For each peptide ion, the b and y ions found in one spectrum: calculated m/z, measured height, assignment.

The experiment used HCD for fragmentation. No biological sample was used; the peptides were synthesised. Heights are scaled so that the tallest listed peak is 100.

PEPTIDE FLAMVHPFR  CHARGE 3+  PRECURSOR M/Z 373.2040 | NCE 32
#1 175.119=26 = y1
#2 210.124=4 = y3^2+
#3 261.160=6 = b2
#4 278.653=32 = y4^2+
#5 322.187=7 = y2
#6 328.187=4 = y5^2+
#7 393.708=4 = y6^2+
#8 419.240=100 = y3
#9 429.226=6 = y7^2+
#10 556.299=46 = y4
#11 655.367=27 = y5
#12 786.408=12 = y6
#13 857.445=5 = y7

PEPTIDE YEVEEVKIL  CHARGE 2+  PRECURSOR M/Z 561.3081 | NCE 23
#1 132.102=12 = y1
#2 245.186=14 = y2
#3 293.113=100 = b2
#4 373.281=15 = y3
#5 392.182=17 = b3
#6 415.255=11 = y7^2+
#7 439.219=4 = b7^2+
#8 472.349=10 = y4
#9 479.776=1 = y8^2+
#10 495.761=13 = b8^2+
#11 521.224=7 = b4
#12 601.392=15 = y5
#13 650.267=10 = b5
#14 730.435=39 = y6
#15 749.335=18 = b6
#16 829.503=84 = y7
#17 877.430=14 = b7
#18 958.546=10 = y8
#19 990.514=18 = b8

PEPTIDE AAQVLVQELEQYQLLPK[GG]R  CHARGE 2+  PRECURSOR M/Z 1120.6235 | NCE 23
#1 175.119=5 = y1
#2 271.140=3 = b3
#3 370.208=4 = b4
#4 483.293=7 = b5
#5 514.310=100 = y3
#6 582.361=10 = b6
#7 627.394=20 = y4
#8 710.420=3 = b7
#9 740.478=8 = y5
#10 839.462=7 = b8
#11 868.536=10 = y6
#12 879.481=2 = y13^2+
#13 936.023=2 = y14^2+
#14 952.546=7 = b9
#15 985.557=3 = y15^2+
#16 1031.600=9 = y7
#17 1049.586=2 = y16^2+
#18 1081.589=8 = b10
#19 1159.658=8 = y8
#20 1209.647=8 = b11
#21 1288.701=7 = y9
#22 1372.711=10 = b12
#23 1401.785=5 = y10
#24 1500.769=6 = b13
#25 1530.828=4 = y11
#26 1613.853=12 = b14
#27 1658.886=6 = y12
#28 1726.937=17 = b15
#29 1757.954=3 = y13

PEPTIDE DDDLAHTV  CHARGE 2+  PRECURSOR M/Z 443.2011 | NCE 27
#1 110.071=10 = immonium H
#2 118.086=15 = y1
#3 219.134=7 = y2
#4 231.061=88 = b2
#5 346.088=68 = b3
#6 356.193=39 = y3
#7 427.230=72 = y4
#8 459.172=4 = b4
#9 540.314=49 = y5
#10 655.341=100 = y6
#11 768.316=3 = b7
#12 770.368=9 = y7

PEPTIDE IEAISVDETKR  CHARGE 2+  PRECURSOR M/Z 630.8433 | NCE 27
#1 175.119=7 = y1
#2 243.134=60 = b2
#3 303.214=1 = y2
#4 314.171=79 = b3
#5 404.262=4 = y3
#6 417.719=8 = y7^2+
#7 427.255=11 = b4
#8 474.261=14 = y8^2+
#9 509.780=61 = y9^2+
#10 514.287=2 = b5
#11 533.304=9 = y4
#12 574.301=32 = y10^2+
#13 648.331=25 = y5
#14 728.383=1 = b7
#15 747.400=20 = y6
#16 834.432=100 = y7
#17 947.516=25 = y8
#18 1018.553=52 = y9
#19 1147.595=7 = y10

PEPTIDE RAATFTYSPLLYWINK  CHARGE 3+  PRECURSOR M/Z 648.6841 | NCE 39
#1 147.113=18 = y1
#2 261.156=54 = y2
#3 299.183=4 = b3
#4 324.677=3 = b6^2+
#5 374.240=25 = y3
#6 400.230=24 = b4
#7 449.725=3 = b8^2+
#8 498.251=3 = b9^2+
#9 523.805=4 = y8^2+
#10 547.299=50 = b5
#11 560.319=32 = y4
#12 648.346=100 = b6
#13 723.382=29 = y5
#14 811.410=28 = b7
#15 836.466=27 = y6
#16 898.442=31 = b8
#17 949.551=11 = y7
#18 995.495=2 = b9
#19 1046.603=14 = y8
#20 1108.579=11 = b10
#21 1133.635=4 = y9
#22 1221.663=2 = b11

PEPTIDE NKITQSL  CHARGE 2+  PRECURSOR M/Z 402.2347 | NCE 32
#1 132.102=100 = y1
#2 219.134=72 = y2
#3 243.145=47 = b2
#4 347.193=3 = y3
#5 356.229=45 = b3
#6 457.277=22 = b4
#7 585.336=16 = b5
#8 672.367=14 = b6

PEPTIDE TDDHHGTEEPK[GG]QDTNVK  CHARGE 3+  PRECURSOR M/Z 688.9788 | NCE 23
#1 147.113=5 = y1
#2 217.082=2 = b2
#3 246.181=2 = y2
#4 447.173=4 = b8^2+
#5 461.272=6 = y4
#6 469.168=3 = b4
#7 511.694=33 = b9^2+
#8 522.278=100 = y8^2+
#9 560.221=7 = b10^2+
#10 576.299=5 = y5
#11 586.799=10 = y9^2+
#12 606.227=4 = b5
#13 681.289=29 = b11^2+
#14 704.357=17 = y6
#15 730.355=5 = y12^2+
#16 745.319=9 = b12^2+
#17 798.884=7 = y13^2+
#18 802.832=9 = b13^2+
#19 867.414=6 = y14^2+
#20 893.338=10 = b8
#21 924.927=4 = y15^2+
#22 946.495=4 = y7
#23 959.912=14 = b16^2+
#24 1022.381=45 = b9
#25 1043.548=13 = y8

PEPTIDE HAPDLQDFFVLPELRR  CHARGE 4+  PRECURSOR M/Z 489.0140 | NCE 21
#1 209.103=6 = b2
#2 267.637=9 = b5^2+
#3 331.666=10 = b6^2+
#4 335.703=2 = y5^2+
#5 343.878=2 = y8^3+
#6 389.180=10 = b7^2+
#7 392.245=14 = y6^2+
#8 392.901=2 = y9^3+
#9 421.183=33 = b4
#10 441.780=44 = y7^2+
#11 473.930=6 = y11^3+
#12 515.314=74 = y8^2+
#13 534.267=27 = b5
#14 588.848=40 = y9^2+
#15 646.362=100 = y10^2+
#16 662.326=8 = b6
#17 710.391=3 = y11^2+
#18 777.353=25 = b7
#19 924.421=4 = b8